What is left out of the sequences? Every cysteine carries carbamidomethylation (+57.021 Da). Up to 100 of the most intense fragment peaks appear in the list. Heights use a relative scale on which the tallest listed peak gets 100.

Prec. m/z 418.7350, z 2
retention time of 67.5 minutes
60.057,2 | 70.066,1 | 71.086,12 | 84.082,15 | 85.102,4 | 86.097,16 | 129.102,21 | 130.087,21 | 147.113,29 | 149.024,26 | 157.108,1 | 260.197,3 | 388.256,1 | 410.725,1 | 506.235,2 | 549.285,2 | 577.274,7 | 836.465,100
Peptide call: RYEGALK, probability 99%
PTMs: none
Theoretical neutral mass: 835.4552 Da
Mass error: +0.3 ppm
Share of listed intensity explained: 81%
Cleavages seen: 4 of 6
Observed mass: 835.455 Da
Ions assigned: 84.082 -> imm K-17, 86.097 -> imm L/I, 129.102 -> y1-18, 130.087 -> y1-17, 147.113 -> y1, 260.197 -> y2, 388.256 -> y4, 506.235 -> b4, 577.274 -> b5, 836.465 -> parent

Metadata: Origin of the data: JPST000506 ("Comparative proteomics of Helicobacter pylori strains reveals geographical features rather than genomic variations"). Sample details: organism: Helicobacter pylori. For digestion, trypsin was used.